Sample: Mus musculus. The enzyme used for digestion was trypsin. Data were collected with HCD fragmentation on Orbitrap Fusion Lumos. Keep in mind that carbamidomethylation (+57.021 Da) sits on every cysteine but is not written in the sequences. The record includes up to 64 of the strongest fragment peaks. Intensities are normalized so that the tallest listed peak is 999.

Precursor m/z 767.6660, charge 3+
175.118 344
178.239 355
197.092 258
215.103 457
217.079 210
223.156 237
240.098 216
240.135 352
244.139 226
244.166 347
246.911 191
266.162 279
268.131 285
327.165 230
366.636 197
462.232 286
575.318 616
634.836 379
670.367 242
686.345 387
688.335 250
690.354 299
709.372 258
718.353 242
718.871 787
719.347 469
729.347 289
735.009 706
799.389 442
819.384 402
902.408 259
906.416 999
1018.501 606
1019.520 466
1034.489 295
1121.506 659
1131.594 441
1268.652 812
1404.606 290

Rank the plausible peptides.
[+42.0106]-ATACKRS[+79.9663]PGESQSEDIEASR (95%)

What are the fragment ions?
y1	175.118
b2-H2O	197.092
b2	215.103
y2-H2O	244.139
b3-H2O	268.131
y4	462.232
y5	575.318
y6	690.354
p-H3PO4+++	735.009
b7-H3PO4	799.389
y7	819.384
y8	906.416
y9	1034.489
y10	1121.506
y13	1404.606

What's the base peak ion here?
m/z 906.416 = y8; the last 8 residues (SEDIEASR), charge 1+.